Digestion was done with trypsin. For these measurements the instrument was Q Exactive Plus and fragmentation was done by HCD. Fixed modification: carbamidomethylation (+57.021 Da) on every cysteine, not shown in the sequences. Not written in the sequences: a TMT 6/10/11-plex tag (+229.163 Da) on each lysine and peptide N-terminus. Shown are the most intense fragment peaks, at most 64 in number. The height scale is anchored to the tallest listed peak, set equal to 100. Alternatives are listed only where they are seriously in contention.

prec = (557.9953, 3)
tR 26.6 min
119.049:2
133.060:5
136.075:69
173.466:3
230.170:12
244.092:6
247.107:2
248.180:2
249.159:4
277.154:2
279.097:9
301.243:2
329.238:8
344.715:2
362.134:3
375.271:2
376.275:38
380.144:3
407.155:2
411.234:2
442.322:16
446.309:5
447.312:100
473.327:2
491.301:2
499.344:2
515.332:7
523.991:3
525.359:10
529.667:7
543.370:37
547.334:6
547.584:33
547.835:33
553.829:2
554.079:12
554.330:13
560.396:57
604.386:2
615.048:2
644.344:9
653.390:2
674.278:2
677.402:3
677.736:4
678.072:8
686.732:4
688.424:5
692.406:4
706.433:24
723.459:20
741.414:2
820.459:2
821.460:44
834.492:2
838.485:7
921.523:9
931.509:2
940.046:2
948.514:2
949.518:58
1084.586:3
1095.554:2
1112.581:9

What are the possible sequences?
VLTYDQYLAK
Reliability: 99%

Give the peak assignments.
ion	m/z
y1	376.28
y2	447.31
y3	560.40
y4	723.46
b1	329.24
b2	442.32
b3	543.37
b4	706.43
b5	821.46
b6	949.52
b7	1112.58
y5-NH3	834.49
b3-H2O	525.36
b4-H2O	688.42
b6-H2O	931.51
b7-NH3	1095.55
a1	301.24
a6	921.52
a7	1084.59
internal DQ	244.09
internal YL-CO	249.16
internal YL	277.15
internal YD	279.10
internal TYD-H2O	362.13
internal TYD	380.14
internal YDQ	407.16
imm. Y	136.08
intact tag	230.17

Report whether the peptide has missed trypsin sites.
The peptide contains none.

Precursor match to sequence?
theoretical_mz=557.9956; error=-0.5 ppm.

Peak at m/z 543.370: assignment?
m/z 543.370 is labelled b3, which refers to the first 3 residues (VLT), charge 1+.